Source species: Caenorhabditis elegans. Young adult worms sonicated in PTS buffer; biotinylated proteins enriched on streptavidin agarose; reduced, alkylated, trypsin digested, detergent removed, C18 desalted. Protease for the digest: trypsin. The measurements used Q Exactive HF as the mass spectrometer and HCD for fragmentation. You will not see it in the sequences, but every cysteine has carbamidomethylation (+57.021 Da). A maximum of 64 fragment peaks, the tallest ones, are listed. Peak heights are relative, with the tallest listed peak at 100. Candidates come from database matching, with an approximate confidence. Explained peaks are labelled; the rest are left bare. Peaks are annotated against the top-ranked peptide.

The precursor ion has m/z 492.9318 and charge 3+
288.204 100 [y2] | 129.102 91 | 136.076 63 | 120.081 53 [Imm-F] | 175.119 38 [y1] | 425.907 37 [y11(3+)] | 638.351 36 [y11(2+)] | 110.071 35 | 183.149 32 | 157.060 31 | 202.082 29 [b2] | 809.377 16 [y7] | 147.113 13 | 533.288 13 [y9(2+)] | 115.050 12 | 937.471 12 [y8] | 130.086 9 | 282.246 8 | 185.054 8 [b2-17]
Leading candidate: SNPIKKGDSFDIR (prob. 99%)
Chemical formula: C64H105N19O21
Error: +0.2 ppm
Intensity explained: 54%
Bond coverage: 6 of 12
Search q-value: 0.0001
Protein: 32 kDa beta-galactoside-binding lectin (lec-1, P36573)
Residues whose order the peaks leave open: S1-N2, P3-I4, G7-D11